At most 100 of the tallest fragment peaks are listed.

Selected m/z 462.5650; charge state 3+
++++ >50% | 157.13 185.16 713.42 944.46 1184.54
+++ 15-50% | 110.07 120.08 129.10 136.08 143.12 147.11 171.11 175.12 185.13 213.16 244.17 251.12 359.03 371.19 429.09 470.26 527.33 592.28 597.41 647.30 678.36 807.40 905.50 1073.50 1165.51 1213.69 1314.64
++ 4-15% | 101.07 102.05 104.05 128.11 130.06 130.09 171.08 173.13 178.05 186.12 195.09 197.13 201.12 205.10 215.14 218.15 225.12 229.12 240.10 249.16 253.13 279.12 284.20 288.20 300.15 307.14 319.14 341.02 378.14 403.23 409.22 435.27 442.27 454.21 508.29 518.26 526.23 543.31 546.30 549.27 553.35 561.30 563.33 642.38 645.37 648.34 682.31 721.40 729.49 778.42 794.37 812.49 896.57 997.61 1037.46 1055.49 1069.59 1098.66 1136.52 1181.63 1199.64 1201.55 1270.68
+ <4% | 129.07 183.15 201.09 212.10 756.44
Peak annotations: 175.12 y1 +R, 288.20 y2 +L, 435.27 y3 +F, 563.33 y4 +Q, 678.36 y5 +D, 807.40 y6 +E, 944.46 y7 +H, 1073.50 y8 +E, 1201.55 y9 +Q, 1314.64 y10 +L, 185.13 b2 +AL, 546.30 y4-NH3, 1055.49 y8-H2O, 1184.54 y9-NH3, 592.28 y9-H2O^2+, 157.13 a2, 371.19 internal LQE, 101.07 Q immonium, 102.05 E immonium, 110.07 H immonium, 120.08 F immonium
Suggested sequence: ALQEHEDQFLR
Posterior probability: 99%
Alternative assignments: nothing close
Modified residues: none
Error: -0.3 ppm
Share of listed intensity explained: 35%
Observed mass: 1384.673 Da

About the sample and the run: Sample from Nicotiana benthamiana. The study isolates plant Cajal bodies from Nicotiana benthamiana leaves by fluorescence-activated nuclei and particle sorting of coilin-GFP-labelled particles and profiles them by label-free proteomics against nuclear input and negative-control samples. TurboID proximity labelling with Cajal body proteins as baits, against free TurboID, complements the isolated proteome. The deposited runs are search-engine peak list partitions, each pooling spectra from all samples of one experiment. Sample details: material: leaf nuclear fractions and isolated Cajal bodies; extract: fluorescence-activated sorted nuclei and particles, crosslink reversed; method: label-free, Orbitrap Exploris 480, top20 HCD; pooled peak list. Proteins were digested with trypsin. The software merged each recognised isotope cluster into one peak at charge 1.